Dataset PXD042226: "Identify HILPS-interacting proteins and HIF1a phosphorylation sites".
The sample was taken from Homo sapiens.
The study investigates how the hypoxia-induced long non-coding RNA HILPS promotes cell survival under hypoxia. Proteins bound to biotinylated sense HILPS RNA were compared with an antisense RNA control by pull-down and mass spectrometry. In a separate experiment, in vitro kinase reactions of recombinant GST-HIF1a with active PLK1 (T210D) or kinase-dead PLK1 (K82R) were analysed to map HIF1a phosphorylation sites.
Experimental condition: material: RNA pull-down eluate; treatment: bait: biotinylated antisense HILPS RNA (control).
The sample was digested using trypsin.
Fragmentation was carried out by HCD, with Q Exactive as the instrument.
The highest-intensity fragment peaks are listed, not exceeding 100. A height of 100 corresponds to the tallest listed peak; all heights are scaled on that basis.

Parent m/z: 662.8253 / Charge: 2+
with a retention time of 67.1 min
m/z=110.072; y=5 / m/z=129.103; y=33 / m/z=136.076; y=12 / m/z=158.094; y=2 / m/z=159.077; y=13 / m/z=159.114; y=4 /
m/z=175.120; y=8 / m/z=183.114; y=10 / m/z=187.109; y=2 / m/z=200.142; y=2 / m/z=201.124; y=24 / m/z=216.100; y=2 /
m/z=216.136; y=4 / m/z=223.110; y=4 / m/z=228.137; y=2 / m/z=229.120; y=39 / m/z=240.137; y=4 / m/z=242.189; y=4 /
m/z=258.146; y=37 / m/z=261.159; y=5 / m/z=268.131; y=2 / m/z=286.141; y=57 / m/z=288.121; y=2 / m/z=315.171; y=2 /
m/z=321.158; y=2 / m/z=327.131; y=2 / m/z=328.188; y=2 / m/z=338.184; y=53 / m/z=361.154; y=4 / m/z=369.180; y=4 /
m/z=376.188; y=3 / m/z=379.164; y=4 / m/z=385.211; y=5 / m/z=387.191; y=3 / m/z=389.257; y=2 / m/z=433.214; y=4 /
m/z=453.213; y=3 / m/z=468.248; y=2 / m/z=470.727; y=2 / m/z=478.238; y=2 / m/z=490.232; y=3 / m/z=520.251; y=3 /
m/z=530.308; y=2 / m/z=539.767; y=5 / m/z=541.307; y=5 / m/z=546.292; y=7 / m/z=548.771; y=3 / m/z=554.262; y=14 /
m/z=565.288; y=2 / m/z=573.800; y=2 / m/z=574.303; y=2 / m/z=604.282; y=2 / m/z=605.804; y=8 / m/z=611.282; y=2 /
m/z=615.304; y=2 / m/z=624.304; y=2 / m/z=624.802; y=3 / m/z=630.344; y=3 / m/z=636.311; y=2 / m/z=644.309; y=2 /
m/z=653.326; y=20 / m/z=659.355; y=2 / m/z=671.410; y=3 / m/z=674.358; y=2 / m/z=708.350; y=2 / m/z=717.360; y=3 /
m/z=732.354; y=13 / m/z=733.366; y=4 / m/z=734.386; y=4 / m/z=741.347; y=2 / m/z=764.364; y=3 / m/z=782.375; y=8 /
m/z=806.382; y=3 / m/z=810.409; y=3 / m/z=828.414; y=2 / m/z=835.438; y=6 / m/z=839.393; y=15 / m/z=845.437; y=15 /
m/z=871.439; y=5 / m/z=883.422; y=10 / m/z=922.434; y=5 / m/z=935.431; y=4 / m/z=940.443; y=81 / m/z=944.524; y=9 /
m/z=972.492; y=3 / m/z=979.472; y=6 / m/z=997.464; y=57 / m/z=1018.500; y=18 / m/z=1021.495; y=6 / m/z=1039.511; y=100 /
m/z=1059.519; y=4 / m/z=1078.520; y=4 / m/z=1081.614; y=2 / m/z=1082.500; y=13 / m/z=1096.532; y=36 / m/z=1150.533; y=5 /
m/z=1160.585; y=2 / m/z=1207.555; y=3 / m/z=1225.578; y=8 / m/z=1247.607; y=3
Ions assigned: none made
Suggested sequence: unknown
Precursor neutral mass: 1323.636 Da